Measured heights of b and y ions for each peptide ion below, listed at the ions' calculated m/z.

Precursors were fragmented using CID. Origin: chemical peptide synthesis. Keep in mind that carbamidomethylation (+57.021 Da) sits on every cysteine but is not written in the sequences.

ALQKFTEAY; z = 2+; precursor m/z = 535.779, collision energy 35
182.081 57 y1
185.128 16 b2
253.118 39 y2
313.187 12 b3
382.161 12 y3
409.724 4 b7(2+)
441.282 6 b4
443.719 60 y7(2+)
445.243 42 b8(2+)
483.209 9 y4
500.261 8 y8(2+)
588.350 12 b5
630.277 12 y5
689.398 34 b6
758.372 34 y6
818.441 60 b7
886.430 51 y7
889.478 100 b8

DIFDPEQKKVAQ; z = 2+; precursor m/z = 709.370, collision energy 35
218.114 5 y2
229.118 12 b2
317.182 2 y3
376.187 7 b3
415.740 1 y7(2+)
445.277 9 y4
464.267 87 y8(2+)
487.235 4 b8(2+)
491.214 18 b4
521.780 23 y9(2+)
551.282 2 b9(2+)
573.372 8 y5
588.266 3 b5
595.314 24 y10(2+)
600.817 33 b10(2+)
636.335 52 b11(2+)
651.856 32 y11(2+)
701.430 22 y6
717.309 3 b6
830.473 4 y7
845.368 6 b7
927.526 100 y8
973.463 6 b8
1042.553 12 y9
1101.557 12 b9
1189.621 5 y10
1200.626 16 b10
1271.663 11 b11

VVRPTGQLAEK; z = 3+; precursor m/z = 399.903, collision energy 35
147.113 1 y1
199.144 9 b2
230.642 3 y4(2+)
277.176 2 b5(2+)
305.687 3 b6(2+)
347.193 14 y3
355.245 4 b3
369.716 16 b7(2+)
422.232 3 y8(2+)
426.259 9 b8(2+)
460.277 19 y4
461.777 7 b9(2+)
500.283 100 y9(2+)
526.298 4 b10(2+)
549.817 69 y10(2+)
553.346 2 b5
588.335 1 y5
610.367 3 b6
645.357 2 y6
738.426 5 b7

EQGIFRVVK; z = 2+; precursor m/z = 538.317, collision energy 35
246.181 9 y2
258.108 9 b2
409.766 36 y7(2+)
465.264 45 b8(2+)
473.795 100 y8(2+)
501.351 18 y4
648.419 91 y5
818.525 91 y7
830.452 18 b7
929.520 73 b8

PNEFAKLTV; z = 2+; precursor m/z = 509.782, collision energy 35
212.103 54 b2
219.134 36 y2
332.218 10 y3
341.146 61 b3
344.177 7 b6(2+)
400.719 11 b7(2+)
451.243 58 b8(2+)
460.313 100 y4
461.256 11 y8(2+)
488.214 42 b4
531.350 59 y5
559.251 47 b5
678.419 75 y6
687.346 30 b6
800.430 45 b7
807.461 64 y7
901.478 23 b8
921.504 34 y8

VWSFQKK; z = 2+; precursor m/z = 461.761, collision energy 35
147.113 2 y1
275.208 1 y2
286.155 25 b2
373.187 3 b3
403.266 6 y3
412.227 19 y6(2+)
550.335 8 y4
637.367 100 y5
648.314 2 b5
776.409 2 b6
823.446 8 y6

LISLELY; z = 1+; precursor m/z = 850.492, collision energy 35
295.165 3 y2
314.207 2 b3
424.208 5 y3
427.292 4 b4
537.292 6 y4
556.334 79 b5
624.324 23 y5
669.418 100 b6

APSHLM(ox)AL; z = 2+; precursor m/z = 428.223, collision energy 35
132.102 13 y1
169.097 4 b2
203.139 32 y2
256.129 2 b3
300.662 11 y5(2+)
327.157 44 b6(2+)
344.178 2 y6(2+)
350.174 21 y3
362.676 100 b7(2+)
393.188 69 b4
463.258 6 y4
506.272 14 b5
600.317 2 y5
653.308 65 b6
687.349 16 y6
724.345 52 b7
784.402 4 y7

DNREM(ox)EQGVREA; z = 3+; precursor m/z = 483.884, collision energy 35
230.077 3 b2
258.114 3 b4(2+)
266.148 1 y5(2+)
330.177 9 y6(2+)
331.632 10 b5(2+)
375.199 16 y3
386.178 8 b3
394.698 3 y7(2+)
396.153 22 b6(2+)
460.182 70 b7(2+)
468.216 4 y8(2+)
474.267 15 y4
515.221 9 b4
531.289 100 y5
532.737 22 y9(2+)
538.227 7 b9(2+)
610.788 15 y10(2+)
616.278 7 b10(2+)
659.347 18 y6
662.256 13 b5
680.799 16 b11(2+)
788.390 6 y7
791.299 10 b6
919.357 1 b7

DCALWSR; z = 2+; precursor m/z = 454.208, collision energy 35
175.119 5 y1
262.151 26 y2
276.065 44 b2
347.102 57 b3
396.695 7 y6(2+)
448.230 78 y3
460.186 12 b4
561.314 54 y4
632.352 100 y5
646.265 13 b5
733.297 2 b6

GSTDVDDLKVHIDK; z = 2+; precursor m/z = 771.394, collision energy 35
262.140 9 y2
361.135 2 b4
375.224 5 y3
426.769 5 y7(2+)
460.204 12 b5
466.222 5 b9(2+)
484.282 7 y8(2+)
512.283 33 y4
515.756 9 b10(2+)
541.796 12 y9(2+)
575.231 14 b6
584.286 5 b11(2+)
591.330 23 y10(2+)
611.351 23 y5
640.828 23 b12(2+)
648.843 63 y11(2+)
690.258 21 b7
698.341 56 b13(2+)
699.367 30 y12(2+)
739.446 100 y6
742.883 30 y13(2+)
803.342 12 b8
852.530 23 y7
931.437 7 b9
967.557 16 y8
1030.505 16 b10
1082.584 40 y9
1167.564 12 b11
1181.652 14 y10
1280.648 16 b12
1296.679 5 y11
1395.675 9 b13

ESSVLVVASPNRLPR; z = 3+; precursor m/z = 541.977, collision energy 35
376.730 3 y6(2+)
385.256 9 y3
420.246 15 y7(2+)
455.764 14 y8(2+)
505.299 100 y9(2+)
554.833 30 y10(2+)
611.375 27 y11(2+)
704.425 5 y13(2+)